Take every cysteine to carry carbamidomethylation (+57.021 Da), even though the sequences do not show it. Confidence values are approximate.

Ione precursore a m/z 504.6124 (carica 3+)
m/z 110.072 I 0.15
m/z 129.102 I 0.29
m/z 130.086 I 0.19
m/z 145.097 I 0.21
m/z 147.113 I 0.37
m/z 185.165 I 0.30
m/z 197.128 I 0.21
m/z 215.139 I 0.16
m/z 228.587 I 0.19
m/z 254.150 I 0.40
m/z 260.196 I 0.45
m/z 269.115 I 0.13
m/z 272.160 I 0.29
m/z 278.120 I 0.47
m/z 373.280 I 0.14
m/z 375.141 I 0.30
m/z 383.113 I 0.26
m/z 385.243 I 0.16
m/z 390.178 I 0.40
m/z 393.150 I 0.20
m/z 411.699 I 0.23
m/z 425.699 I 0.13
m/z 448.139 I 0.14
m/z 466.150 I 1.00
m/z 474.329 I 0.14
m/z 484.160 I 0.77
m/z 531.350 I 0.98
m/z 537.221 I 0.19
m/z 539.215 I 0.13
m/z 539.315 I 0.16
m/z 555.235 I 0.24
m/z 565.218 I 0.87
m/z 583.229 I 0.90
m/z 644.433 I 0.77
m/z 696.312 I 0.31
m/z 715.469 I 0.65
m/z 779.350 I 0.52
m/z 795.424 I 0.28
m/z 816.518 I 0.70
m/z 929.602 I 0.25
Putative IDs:
1. (fo)-HGCTVLTALGTILK	0.85
PTMs: formylation on the N-terminus
Theoretical neutral mass: 1510.8177 Da
Explained intensity: 80%
From protein: Myoglobin (Mb, P04247)
Location: 65-78
Measured neutral mass: 1510.815 Da
Order not shown by the fragments: H1-C3
Peak assignments: y1 +K = 147.113; y2 +L = 260.196; y3 +I = 373.280; y4 +T = 474.329; y5 +G = 531.350; y6 +L = 644.433; y7 +A = 715.469; y8 +T = 816.518; y9 +L = 929.602; b3 +(fo)-HGC = 383.113; b4 +T = 484.160; b5 +V = 583.229; b6 +L = 696.312; y1-H2O = 129.102; y1-NH3 = 130.086; b4-H2O = 466.150; b5-H2O = 565.218; b7-H2O = 779.350; b7-H2O 2+ = 390.178; b8-H2O 2+ = 425.699; a5 = 555.235; internal LT-H2O = 197.128; internal LT = 215.139; internal LGT-H2O = 254.150; internal LGT = 272.160; internal VLTA = 385.243; imm H = 110.072

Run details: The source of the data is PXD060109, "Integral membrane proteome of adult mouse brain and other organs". Species sampled: Mus musculus. Sample conditions: genotype: wild type; material: heart; extract: integral membrane fraction (carbonate-extracted); time: adult. The digesting enzyme was trypsin.